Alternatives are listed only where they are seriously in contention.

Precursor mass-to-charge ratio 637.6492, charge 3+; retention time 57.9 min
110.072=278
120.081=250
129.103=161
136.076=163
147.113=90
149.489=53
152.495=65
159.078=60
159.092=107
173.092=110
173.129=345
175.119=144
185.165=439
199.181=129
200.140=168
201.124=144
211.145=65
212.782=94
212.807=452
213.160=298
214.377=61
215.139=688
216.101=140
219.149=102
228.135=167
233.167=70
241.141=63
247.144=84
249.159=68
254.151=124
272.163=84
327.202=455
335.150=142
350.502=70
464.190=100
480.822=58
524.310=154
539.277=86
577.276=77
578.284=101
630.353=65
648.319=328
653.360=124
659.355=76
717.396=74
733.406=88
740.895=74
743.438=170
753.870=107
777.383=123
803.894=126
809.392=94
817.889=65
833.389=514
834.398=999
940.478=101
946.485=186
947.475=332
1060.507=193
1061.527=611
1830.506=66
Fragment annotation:
y1	175.119
y2	335.150
y3	464.190
y5	648.319
y6	834.398
y12^2	753.870
y13^2	817.889
b8	940.478
b9^2	539.277
y13-17^2	809.392
b9-17	1060.507
a2	249.159
imm H	110.072
imm Y	136.076
imm W	159.092
Top hit: LYQHEVVAHWIAEC[Carbamidomethyl]R
Posterior probability: 98%
Chemical formula: C86H127N25O23S; Calculated mass: 1909.9257 Da; Matched intensity: 27%; Cleavages seen: 8 of 14; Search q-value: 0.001; Protein: Acyl-CoA dehydrogenase family member 11 (acad11, Q7ZVN9); Position in protein: 653-667; Protein's organism: Danio rerio; Order not shown by the fragments: L1-Y2, H4-A8, I11-A12
Likely also present: VLNLGQALEC[Carbamidomethyl]R (2+, m/z 636.84): b2 213.160, b3 327.202, y4 577.276, y7 833.389, y8 946.485

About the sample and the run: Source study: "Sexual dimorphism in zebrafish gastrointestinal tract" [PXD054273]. Sample source (organism): Danio rerio. Conditions of this sample: material: gastrointestinal tract. Enzymatic digestion was performed using trypsin. How were the spectra acquired? On Q Exactive HF, using HCD.